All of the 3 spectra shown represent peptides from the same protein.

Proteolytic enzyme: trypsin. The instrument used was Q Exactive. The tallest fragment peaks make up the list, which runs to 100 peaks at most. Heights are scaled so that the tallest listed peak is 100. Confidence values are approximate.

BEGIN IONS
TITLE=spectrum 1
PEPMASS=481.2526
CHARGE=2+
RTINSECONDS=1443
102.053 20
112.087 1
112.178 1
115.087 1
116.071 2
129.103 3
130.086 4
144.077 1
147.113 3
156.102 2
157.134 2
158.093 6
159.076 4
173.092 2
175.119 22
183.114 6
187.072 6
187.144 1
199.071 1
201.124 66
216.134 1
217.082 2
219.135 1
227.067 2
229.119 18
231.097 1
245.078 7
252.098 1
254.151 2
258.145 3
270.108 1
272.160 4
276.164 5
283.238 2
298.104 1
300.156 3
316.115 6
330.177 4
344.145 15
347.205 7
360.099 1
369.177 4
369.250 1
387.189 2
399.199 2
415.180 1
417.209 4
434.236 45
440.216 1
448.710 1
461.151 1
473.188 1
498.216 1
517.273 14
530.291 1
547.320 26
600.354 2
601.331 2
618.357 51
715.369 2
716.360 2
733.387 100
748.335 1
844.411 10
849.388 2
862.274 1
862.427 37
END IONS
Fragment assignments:
  175.12 y1 +R
  276.16 y2 +T
  347.21 y3 +A
  434.24 y4 +S
  547.32 y5 +L
  618.36 y6 +A
  733.39 y7 +D
  862.43 y8 +E
  229.12 b2 +VE
  344.15 b3 +D
  415.18 b4 +A
  158.09 y1-NH3
  330.18 y3-NH3
  417.21 y4-NH3
  530.29 y5-NH3
  601.33 y6-NH3
  715.37 y7-H2O
  716.36 y7-NH3
  844.41 y8-H2O
  201.12 a2
  387.19 a4
  159.08 int. SA
  173.09 int. AT
  187.07 int. DA
  217.08 int. ED-CO
  227.07 int. ED-H2O
  245.08 int. ED
  254.15 int. ALS-H2O
  272.16 int. ALS
  298.10 int. EDA-H2O
  300.16 int. DAL
  316.12 int. EDA
  112.09 imm(R-NH3)
Assignment: VEDALSATR
Assignment confidence: 0.99

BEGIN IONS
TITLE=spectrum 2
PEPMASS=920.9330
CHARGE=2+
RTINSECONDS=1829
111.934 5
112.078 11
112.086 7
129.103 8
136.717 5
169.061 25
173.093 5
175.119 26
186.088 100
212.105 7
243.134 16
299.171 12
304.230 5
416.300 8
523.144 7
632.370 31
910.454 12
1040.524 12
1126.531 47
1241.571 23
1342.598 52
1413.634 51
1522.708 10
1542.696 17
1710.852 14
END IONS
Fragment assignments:
  175.12 y1 +R
  416.30 y3 +KL
  632.37 y5 +SE
  910.45 y7 +YD
  1126.53 y9 +SE
  1241.57 y10 +D
  1342.60 y11 +T
  1413.63 y12 +A
  1542.70 y13 +E
  186.09 b2 +GQ
  299.17 b3 +L
  169.06 b2-NH3
  173.09 int. AT
  243.13 int. LE
  112.09 imm(R-NH3)
Assignment: GQLEATDSEYDSEKLR
Assignment confidence: 0.99

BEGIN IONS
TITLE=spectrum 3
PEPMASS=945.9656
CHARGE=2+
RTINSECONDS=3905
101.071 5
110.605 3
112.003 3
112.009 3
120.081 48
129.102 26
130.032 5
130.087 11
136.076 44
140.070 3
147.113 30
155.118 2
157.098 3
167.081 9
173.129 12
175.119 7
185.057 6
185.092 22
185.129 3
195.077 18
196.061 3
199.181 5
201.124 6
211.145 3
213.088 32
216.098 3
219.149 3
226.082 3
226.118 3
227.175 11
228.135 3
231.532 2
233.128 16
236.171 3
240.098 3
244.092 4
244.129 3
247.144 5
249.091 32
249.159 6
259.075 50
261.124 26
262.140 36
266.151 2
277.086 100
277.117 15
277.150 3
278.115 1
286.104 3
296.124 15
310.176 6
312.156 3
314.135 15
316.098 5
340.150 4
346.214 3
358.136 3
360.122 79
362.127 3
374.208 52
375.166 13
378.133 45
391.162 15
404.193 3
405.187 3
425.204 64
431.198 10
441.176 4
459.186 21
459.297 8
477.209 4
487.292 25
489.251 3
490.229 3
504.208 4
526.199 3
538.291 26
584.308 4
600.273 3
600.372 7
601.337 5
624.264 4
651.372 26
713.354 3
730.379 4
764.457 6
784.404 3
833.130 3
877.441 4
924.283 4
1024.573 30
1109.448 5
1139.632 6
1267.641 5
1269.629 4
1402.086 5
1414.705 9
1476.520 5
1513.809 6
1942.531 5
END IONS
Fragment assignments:
  147.11 y1 +K
  262.14 y2 +D
  425.20 y3 +Y
  538.29 y4 +I
  651.37 y5 +L
  764.46 y6 +I
  1024.57 y8 +PY
  1513.81 y12
  277.09 b2 +M[+15.9949]E
  378.13 b3 +T
  129.10 y1-H2O
  130.09 y1-NH3
  244.13 y2-H2O
  213.09 b2-CH4SO
  259.08 b2-H2O
  314.14 b3-CH4SO
  360.12 b3-H2O
  249.09 a2
  173.13 int. TV-CO
  199.18 int. IL-CO
  201.12 int. TV
  216.10 int. EN-CO
  219.15 int. VF-CO
  226.08 int. EN-H2O
  227.18 int. IL
  233.13 int. PY-CO
  244.09 int. EN
  247.14 int. VF
  261.12 int. PY
  277.12 int. FE
  374.21 int. PYI
  375.17 int. NPY
  391.16 int. FEN
  487.29 int. PYIL
  490.23 int. VFEN
  504.21 int. ENPY
  120.08 imm(F)
  136.08 imm(Y)
Assignment: M[+15.9949]ETVFENPYILIYDK
Assignment confidence: 0.99

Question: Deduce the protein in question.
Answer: Chaperonin GroEL (groEL, S5ZQ70, Treponema pedis).

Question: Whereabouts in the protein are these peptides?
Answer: METVFENPYILIYDK (210-224), GQLEATDSEYDSEKLR (350-365), VEDALSATR (395-403).

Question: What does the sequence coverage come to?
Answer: 40 of 544 residues, which is 7%.